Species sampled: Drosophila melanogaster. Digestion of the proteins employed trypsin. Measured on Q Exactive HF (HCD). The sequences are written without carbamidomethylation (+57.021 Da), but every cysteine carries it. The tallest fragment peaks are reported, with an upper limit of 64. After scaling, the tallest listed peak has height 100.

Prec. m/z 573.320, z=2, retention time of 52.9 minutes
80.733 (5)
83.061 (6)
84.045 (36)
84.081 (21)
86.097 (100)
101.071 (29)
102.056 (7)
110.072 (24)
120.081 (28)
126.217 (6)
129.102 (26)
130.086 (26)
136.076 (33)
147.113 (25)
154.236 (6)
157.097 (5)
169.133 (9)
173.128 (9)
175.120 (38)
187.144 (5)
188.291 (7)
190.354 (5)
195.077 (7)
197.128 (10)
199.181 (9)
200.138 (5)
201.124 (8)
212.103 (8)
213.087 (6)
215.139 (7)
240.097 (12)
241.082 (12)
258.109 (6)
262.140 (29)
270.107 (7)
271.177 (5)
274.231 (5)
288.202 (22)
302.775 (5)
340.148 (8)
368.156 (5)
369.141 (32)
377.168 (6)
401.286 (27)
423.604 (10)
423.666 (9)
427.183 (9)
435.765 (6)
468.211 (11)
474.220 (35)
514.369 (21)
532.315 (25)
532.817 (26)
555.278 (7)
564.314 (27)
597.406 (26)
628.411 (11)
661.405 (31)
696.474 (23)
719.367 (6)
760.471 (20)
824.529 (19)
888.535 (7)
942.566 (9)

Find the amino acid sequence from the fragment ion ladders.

In neutral form, the 2+ precursor at m/z 573.320 has a mass of 1144.625 Da.

Reading the y ions from the C-terminus, with water plus a proton (19.018) as the start:
y1 175.120: +156.102 = R
y2 288.202: +113.082 = L/I
y3 401.286: +113.084 = L/I
y4 514.369: +113.083 = L/I
y5 661.405: +147.036 = M(+15.99)
y6 760.471: +99.066 = V
y7 888.535: +128.064 = Q
End of the y ladder to MH+: 257.10 = a gap that fits A + W, or C(+57.02) + P, or E + Q (order open)

Together the steps give [257.10 Da]QVM(+15.99)LLLR, with each open stretch written as its mass. Any L could be I.

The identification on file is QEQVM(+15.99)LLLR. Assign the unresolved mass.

The gap of 257.10 is QE, calculated 257.101.
Peptide mass: 1144.627 Da (calculated).

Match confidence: confident, 99%
What each peak is:
84.045: imm(E-H2O)
86.097: imm(L/I)
101.071: a1
102.056: imm(E)
175.120: y1
240.097: b2-H2O
241.082: b2-NH3
258.109: b2
271.177: y2-NH3
288.202: y2
368.156: b3-H2O
369.141: b3-NH3
401.286: y3
468.211: b4-NH3
514.369: y4
564.314: prec-H2O++
597.406: y5-CH4SO
661.405: y5
696.474: y6-CH4SO
760.471: y6
824.529: y7-CH4SO
888.535: y7